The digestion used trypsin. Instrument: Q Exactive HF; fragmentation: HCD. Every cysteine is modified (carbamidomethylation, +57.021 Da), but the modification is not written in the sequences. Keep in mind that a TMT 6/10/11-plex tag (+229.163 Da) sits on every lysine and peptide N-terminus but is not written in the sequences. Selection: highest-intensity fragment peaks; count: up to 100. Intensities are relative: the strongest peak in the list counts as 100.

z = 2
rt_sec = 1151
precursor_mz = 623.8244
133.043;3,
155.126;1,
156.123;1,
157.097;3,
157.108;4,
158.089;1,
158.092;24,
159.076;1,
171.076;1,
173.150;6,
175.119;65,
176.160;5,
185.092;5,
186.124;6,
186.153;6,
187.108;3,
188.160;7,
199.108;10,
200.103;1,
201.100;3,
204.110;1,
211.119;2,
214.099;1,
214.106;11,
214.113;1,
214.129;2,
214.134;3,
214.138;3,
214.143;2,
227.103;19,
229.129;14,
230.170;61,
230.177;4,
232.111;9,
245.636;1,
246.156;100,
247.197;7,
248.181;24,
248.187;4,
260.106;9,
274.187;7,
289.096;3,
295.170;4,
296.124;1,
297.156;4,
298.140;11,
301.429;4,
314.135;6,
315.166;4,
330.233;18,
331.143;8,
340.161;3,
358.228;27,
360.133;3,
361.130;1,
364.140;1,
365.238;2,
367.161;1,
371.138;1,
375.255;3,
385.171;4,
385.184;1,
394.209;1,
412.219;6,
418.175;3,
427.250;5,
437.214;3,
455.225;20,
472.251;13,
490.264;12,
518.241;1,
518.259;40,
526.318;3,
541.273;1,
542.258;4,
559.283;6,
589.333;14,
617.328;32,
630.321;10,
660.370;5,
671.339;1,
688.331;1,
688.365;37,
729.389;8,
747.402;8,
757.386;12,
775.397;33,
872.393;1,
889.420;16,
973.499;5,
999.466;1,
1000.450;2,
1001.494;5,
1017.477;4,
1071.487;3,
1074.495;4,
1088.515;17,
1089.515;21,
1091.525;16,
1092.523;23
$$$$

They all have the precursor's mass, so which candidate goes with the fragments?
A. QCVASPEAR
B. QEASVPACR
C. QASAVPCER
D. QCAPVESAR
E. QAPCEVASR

Which one? A, QCVASPEAR. How many b and y ions does each candidate match? 13 for A, 3 for B, 3 for C, 7 for D and 4 for E.

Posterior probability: 0.99
Fragment assignments: y1 (175.119); y2 (246.156); y4 (472.251); y5 (559.283); y6 (630.321); y7 (729.389); y8 (889.420); b1 (358.228); b2 (518.259); b3 (617.328); b4 (688.365); b5 (775.397); b7 (1001.494); y1-H2O (157.108); y1-NH3 (158.092); y2-NH3 (229.129); y4-NH3 (455.225); y5-H2O (541.273); y5-NH3 (542.258); y8-NH3 (872.393); b4-NH3 (671.339); b5-H2O (757.386); a1 (330.233); a2 (490.264); a3 (589.333); a4 (660.370); a5 (747.402); a7 (973.499); int(SP-CO) (157.097); int(AS) (159.076); int(SP) (185.092); int(PE-CO) (199.108); int(PE) (227.103); int(CV-CO) (232.111); int(CV) (260.106); int(SPE-H2O) (296.124); int(PEA) (298.140); int(SPE) (314.135); int(CVA) (331.143); int(ASPE) (385.171); int(CVAS) (418.175); C(cam) immonium (133.043); whole tag (230.170)